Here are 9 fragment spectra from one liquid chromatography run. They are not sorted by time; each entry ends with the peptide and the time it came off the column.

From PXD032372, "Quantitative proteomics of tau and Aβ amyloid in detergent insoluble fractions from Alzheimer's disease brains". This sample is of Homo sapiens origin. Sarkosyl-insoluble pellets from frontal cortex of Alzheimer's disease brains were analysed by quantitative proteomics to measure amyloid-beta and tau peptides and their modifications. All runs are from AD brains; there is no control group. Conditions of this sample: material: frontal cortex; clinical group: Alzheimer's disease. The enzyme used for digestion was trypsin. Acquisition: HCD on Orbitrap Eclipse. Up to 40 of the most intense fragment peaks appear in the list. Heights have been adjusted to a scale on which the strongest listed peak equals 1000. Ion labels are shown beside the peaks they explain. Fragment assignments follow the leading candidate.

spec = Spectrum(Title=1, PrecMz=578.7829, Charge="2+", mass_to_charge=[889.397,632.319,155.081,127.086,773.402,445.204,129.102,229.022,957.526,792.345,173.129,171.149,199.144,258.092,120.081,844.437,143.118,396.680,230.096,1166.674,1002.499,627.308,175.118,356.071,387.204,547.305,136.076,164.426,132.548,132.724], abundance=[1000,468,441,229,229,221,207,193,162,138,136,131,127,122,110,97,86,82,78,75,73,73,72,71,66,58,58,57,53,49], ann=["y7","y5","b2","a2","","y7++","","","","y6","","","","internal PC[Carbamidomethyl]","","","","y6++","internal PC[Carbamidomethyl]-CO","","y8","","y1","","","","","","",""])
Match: GPLPC[Carbamidomethyl]PLC[Carbamidomethyl]SR [0.99]
RT (min): 55.1

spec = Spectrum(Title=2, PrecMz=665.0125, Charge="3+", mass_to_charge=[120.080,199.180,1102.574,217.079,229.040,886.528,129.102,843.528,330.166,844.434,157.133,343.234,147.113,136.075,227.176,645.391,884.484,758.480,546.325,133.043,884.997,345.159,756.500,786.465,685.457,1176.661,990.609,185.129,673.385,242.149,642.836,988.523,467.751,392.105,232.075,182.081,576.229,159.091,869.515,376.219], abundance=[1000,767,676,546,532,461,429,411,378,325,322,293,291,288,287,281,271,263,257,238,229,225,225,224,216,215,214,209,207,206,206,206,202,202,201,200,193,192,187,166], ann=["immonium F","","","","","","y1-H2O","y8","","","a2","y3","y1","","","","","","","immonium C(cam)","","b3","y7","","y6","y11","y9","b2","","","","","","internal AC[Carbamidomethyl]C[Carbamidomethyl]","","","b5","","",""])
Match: LAC[Carbamidomethyl]C[Carbamidomethyl]ALQDAFSATLKPVK [0.99]
Looks chimeric with: SELIQLVAVTQK/2 at m/z 664.89, with b3 330.166, y3 376.219, y5 546.325, y6 645.391, y7 758.480
RT (min): 80.1

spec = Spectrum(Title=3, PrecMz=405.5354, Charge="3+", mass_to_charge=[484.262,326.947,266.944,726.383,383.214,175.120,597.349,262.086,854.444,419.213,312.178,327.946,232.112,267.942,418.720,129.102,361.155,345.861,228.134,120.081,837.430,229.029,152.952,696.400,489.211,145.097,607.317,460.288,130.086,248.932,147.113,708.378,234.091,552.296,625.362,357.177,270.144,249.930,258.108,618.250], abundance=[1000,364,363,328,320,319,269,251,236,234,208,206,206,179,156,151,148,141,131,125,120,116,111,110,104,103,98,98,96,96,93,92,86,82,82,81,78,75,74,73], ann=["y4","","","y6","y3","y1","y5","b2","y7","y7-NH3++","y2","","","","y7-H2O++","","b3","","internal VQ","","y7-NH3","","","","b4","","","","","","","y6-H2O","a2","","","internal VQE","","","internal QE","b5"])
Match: TC[Carbamidomethyl]VQEITAHR [0.99]
RT (min): 27.1

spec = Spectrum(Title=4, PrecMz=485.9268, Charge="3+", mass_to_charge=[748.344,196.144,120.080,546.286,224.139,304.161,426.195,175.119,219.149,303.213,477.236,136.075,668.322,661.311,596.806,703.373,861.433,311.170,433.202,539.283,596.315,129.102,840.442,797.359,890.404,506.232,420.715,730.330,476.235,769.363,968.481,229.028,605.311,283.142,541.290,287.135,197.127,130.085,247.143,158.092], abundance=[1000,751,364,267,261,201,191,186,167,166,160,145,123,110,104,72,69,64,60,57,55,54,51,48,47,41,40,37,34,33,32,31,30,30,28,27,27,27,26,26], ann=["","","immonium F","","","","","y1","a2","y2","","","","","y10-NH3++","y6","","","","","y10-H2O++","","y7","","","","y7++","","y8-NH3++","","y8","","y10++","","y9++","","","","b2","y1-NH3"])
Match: FVQLQHGDIDKR [0.99]
RT (min): 31.9

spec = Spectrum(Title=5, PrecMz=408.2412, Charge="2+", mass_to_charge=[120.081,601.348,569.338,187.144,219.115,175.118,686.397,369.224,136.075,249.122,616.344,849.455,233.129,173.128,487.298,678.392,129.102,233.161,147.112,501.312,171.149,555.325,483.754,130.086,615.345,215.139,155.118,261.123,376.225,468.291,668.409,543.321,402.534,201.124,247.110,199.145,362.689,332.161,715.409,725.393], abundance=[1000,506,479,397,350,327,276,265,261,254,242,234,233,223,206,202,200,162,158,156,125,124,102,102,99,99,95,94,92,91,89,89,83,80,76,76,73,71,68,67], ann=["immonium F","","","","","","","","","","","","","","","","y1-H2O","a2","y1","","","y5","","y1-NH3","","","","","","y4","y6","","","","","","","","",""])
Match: FLSAHLK [0.99]
RT (min): 31.0

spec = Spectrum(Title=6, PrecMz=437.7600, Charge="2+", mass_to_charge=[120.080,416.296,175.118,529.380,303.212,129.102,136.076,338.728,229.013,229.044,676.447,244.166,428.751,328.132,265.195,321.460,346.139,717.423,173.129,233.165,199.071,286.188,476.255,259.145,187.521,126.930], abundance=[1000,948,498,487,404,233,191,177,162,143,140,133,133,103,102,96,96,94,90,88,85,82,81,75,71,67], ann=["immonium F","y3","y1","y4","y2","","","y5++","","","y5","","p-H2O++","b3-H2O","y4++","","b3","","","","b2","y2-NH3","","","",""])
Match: [Gln->pyro-Glu]-QSFLLKR [0.99]
RT (min): 58.7

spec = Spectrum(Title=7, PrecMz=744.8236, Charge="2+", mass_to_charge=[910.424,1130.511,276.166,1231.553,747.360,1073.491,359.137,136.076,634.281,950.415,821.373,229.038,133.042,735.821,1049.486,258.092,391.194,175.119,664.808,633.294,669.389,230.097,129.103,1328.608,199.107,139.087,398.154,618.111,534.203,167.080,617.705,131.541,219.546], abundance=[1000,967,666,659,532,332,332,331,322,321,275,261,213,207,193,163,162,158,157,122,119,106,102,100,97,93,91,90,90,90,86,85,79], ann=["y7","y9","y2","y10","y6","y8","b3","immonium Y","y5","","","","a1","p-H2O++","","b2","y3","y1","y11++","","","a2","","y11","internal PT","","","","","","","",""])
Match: C[Carbamidomethyl]PTGYYLNEDTR [0.99]
RT (min): 47.7

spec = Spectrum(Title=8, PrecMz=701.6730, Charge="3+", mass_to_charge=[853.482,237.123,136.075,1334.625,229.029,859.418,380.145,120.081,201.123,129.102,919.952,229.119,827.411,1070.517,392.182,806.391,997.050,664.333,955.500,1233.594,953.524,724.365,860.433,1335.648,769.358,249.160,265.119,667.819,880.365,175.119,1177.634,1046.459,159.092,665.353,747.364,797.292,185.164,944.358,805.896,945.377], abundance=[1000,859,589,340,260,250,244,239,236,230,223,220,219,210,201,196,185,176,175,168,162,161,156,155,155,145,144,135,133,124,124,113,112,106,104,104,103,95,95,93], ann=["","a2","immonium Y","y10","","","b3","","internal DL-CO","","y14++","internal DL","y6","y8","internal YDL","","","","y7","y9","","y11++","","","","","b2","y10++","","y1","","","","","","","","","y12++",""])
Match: TYDLYITYDKYYQTPR [0.99]
RT (min): 76.0

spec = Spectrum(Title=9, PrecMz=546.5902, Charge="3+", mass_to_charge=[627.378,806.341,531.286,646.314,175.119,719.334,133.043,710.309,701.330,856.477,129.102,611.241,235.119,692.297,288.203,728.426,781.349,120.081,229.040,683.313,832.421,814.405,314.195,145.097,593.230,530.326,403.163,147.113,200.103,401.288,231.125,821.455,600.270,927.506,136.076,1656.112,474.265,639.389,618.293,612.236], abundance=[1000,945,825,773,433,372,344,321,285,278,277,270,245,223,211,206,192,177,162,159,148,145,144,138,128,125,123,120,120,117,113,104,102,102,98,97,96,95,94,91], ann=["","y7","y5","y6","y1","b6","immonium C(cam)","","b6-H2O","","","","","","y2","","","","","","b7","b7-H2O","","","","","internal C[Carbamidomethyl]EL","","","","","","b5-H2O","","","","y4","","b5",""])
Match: KC[Carbamidomethyl]ELSTLC[Carbamidomethyl]DGGELR [0.99]
Looks chimeric with: HPSSDSVAQTPELLR/3 at m/z 546.28, with b2 235.119, y3 401.288, y4 530.326, b6 611.241, y5 627.378, b7 710.309, y6 728.426, b8 781.349
RT (min): 48.4